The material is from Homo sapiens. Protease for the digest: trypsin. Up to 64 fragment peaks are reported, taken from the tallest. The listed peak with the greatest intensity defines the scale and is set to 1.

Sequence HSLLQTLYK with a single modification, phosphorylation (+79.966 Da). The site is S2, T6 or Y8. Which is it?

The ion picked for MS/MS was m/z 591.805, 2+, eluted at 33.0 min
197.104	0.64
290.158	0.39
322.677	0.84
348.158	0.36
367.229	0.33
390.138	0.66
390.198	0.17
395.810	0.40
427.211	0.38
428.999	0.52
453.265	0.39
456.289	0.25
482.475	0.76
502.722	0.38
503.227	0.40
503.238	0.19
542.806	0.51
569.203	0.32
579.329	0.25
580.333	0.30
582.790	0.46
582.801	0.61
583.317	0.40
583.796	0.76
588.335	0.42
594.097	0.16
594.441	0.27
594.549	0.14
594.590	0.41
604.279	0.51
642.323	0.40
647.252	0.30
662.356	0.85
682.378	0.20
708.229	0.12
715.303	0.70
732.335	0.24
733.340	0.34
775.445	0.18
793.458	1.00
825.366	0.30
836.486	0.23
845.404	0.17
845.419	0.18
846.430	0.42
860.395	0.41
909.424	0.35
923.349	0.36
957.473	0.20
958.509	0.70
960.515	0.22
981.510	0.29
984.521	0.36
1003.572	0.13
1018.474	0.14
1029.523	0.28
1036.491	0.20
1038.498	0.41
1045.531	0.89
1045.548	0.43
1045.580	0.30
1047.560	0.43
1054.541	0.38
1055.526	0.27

The site that agrees with y2 at 390.138, y3 at 503.227 and b7 at 793.458 is Y8 and not T6. Ion(s) y2 at 390.138, b7 at 793.458 and y7 at 958.509: match for Y8, no match for S2. Y8 is the site: HSLLQTLY(ph)K.

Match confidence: very strong, 99%
Assignments: {"a2": 197.104, "y2": 390.138, "y3": 503.227, "prec-98^2": 542.806, "b5": 579.329, "prec-18^2": 582.790, "y4": 604.279, "b6-18": 662.356, "y5-17": 715.303, "y5": 732.335, "b7-18": 775.445, "b7": 793.458, "y6": 845.419, "y7": 958.509, "b8-18": 1018.474, "b8": 1036.491, "y8": 1045.531}